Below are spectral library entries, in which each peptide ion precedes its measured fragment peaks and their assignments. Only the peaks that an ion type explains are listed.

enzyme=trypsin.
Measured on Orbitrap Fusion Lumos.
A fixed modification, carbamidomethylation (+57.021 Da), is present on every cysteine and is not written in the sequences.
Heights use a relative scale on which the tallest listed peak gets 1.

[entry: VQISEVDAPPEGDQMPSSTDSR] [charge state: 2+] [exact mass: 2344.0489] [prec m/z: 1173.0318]
ProductMz           Relative intensity  annotation
175.118             0.04                y1
199.071             0.03                SE-H2O internal
211.108             0.06                b2-NH3
217.082             0.05                SE internal
228.134             0.38                b2
242.151             0.03                QI internal
262.150             0.28                y2
316.150             0.04                SEV internal
324.155             0.04                PPE internal
341.219             0.07                b3
377.183             0.03                y3
431.179             0.05                SEVD internal
496.206             0.06                PPEGD internal
539.285             0.04                b5-H2O
540.276             0.03                b5-NH3
557.291             0.03                b5
565.263             0.03                y5
652.301             0.03                y6
749.341             0.35                y7
880.378             0.06                y8
990.427             0.02                y9-H2O
991.417             0.07                y9-NH3
1008.440            0.26                y9
1180.483            0.12                y11
1406.568            0.10                y13
1407.582            0.10                y13 13C
1485.619            0.09                y14-H2O
1503.637            1.00                y14
1574.693            0.08                y15
1689.702            0.04                y16
//
Confidence in the match: 0.99

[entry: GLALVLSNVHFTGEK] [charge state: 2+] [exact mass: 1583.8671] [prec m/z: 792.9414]
ProductMz           Relative intensity  annotation
120.081             0.26                immonium F
143.118             0.25                a2
147.113             0.08                y1
171.113             0.35                b2
242.149             1.00                b3
284.196             0.09                ALV internal
327.239             0.20                a4
333.176             0.08                y3
355.233             0.38                b4
426.307             0.13                a5
434.224             0.13                y4
454.299             0.14                b5
501.240             0.12                y9-NH3 2+
581.294             0.27                y5
718.352             0.35                y6
817.422             0.10                y7
931.461             0.20                y8
1018.492            0.67                y9
1114.547            0.09                y10-NH3
1131.573            0.99                y10
1230.648            0.47                y11
1343.724            0.10                y12
//
Confidence in the match: 0.99